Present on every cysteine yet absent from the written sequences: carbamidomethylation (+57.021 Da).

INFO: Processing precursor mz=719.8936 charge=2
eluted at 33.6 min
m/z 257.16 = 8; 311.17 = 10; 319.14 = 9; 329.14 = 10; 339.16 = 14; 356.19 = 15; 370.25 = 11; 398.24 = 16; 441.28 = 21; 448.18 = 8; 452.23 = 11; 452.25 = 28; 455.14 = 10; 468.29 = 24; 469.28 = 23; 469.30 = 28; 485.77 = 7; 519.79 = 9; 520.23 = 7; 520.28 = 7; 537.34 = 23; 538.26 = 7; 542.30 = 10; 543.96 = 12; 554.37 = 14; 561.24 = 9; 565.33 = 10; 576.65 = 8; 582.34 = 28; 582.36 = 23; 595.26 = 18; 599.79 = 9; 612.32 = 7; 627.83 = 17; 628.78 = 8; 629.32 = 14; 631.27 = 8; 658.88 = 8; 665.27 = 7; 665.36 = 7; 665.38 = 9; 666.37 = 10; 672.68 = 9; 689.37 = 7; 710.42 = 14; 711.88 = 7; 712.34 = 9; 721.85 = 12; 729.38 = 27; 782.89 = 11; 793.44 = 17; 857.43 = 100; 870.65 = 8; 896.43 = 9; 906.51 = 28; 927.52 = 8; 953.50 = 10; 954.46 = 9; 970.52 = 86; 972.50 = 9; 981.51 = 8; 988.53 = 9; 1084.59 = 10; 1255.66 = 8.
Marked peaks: y4 (468.29), y5 +N (582.34), y6 +M(ox) (729.38), y7 +Q (857.43), y8 +I (970.52), y8++ (485.77), y9++ +L (542.30), y11++ +GN (627.83), b4 (356.19), b5 +L (469.28), b6 +I (582.36), b7 +Q (710.42), y2-NH3 (257.16), y6-CH4SO (665.38), y6-NH3 (712.34), y8-CH4SO (906.51), b4-NH3 (339.16), b5-NH3 (452.25), b6-NH3 (565.33), b9-H2O (953.50), b9-NH3 (954.46), a6 (554.37)
Top candidate: ALGNLIQM(ox)NPPVR 0.99
PTMs: oxidation on M8 | Precursor error: -2.5 ppm | Share of listed intensity explained: 54% | Bond coverage: 7 of 12 | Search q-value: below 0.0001 | From protein: PyrC-1, dihydroorotase, multifunctional complex type protein (pyrC-1, Q57E74) | Residues: 269-281 | Precursor neutral mass: 1437.773 Da | Stretches of unproven order: A1-L2, G3-N4, P10-R13

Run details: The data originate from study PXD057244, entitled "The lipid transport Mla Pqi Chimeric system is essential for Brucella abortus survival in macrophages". Origin (species): Brucella abortus. Experimental condition: material: cell lysate; extract: Strep-tag affinity pull-down of MpcA (MagStrep XT beads). Digestion was done with trypsin. Spectra from timsTOF Pro.